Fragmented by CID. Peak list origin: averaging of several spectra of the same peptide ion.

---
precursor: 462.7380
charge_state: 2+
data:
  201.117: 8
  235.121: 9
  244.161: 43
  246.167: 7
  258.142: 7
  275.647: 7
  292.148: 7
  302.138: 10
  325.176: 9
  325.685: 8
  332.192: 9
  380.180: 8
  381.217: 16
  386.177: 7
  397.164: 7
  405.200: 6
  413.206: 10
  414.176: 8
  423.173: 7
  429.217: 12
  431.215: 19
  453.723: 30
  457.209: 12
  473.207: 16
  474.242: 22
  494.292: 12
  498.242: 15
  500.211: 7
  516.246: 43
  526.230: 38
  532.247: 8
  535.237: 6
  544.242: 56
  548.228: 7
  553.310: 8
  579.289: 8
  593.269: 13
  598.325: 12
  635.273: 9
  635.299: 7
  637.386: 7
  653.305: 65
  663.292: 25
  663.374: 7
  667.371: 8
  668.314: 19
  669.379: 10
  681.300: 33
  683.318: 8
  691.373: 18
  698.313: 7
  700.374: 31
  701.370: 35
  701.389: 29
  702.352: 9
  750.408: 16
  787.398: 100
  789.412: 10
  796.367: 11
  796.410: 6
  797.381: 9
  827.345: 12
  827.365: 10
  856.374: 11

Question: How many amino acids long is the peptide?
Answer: Residues: 8.

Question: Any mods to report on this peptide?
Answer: No.

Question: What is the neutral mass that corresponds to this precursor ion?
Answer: 923.461 Da, i.e. (m/z − 1.00728) × 2.

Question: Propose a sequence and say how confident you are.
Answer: HSFTAHPK
Confidence in the match: 99%

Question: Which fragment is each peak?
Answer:
| m/z | ion |
|---|---|
| 244.161 | y2 |
| 381.217 | y3 |
| 553.310 | y5 |
| 700.374 | y6 |
| 787.398 | y7 |
| 473.207 | b4 |
| 544.242 | b5 |
| 681.300 | b6 |
| 526.230 | b5-H2O |
| 663.292 | b6-H2O |
| 516.246 | a5 |
| 653.305 | a6 |
| 453.723 | parent-H2O^2 |
| 457.209 | int FTAH |